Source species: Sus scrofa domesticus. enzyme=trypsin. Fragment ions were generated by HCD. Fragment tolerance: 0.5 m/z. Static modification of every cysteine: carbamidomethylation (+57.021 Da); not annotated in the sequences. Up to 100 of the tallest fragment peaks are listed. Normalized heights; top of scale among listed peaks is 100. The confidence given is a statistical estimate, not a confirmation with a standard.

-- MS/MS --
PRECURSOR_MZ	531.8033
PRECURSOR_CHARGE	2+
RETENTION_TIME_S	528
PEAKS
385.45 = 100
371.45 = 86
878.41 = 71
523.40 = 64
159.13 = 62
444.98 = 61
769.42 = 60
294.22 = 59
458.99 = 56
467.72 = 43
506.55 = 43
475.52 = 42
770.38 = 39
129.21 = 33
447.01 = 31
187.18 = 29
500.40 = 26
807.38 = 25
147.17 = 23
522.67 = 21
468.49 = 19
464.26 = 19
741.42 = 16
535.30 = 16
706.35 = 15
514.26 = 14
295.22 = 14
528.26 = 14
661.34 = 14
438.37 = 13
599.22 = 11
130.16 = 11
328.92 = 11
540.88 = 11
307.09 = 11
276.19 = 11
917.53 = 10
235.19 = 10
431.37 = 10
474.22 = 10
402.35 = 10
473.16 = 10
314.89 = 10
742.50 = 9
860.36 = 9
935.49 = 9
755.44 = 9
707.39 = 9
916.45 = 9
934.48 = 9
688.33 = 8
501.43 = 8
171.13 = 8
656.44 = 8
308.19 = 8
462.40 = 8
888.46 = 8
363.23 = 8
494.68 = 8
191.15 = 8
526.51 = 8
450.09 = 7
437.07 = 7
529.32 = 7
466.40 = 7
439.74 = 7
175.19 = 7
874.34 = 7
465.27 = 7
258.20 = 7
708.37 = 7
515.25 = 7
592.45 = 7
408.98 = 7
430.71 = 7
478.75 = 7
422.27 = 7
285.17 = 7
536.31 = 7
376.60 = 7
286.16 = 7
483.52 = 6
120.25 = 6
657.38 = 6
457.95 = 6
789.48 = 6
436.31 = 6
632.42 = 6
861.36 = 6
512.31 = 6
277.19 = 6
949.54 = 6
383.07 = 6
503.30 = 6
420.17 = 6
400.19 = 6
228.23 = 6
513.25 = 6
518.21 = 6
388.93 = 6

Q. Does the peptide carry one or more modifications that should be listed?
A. No, none.

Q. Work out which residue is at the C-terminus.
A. K = lysine.

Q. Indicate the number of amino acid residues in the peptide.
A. Number of residues: 9.

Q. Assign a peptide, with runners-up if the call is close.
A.
- IGHRAPHFK: firm

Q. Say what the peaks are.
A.
147.17 y1
171.13 b2
276.19 y2-H2O
294.22 y2
385.45 b7++
431.37 y3
436.31 a4
447.01 y7++
458.99 b8++
464.26 b4
465.27 b4 isotope
475.52 y8++
518.21 b5-NH3
522.67 p-H2O++
528.26 y4
535.30 b5
536.31 b5 isotope
599.22 y5
632.42 b6
741.42 a7
755.44 y6
769.42 b7
770.38 b7 isotope
888.46 a8
916.45 b8
949.54 y8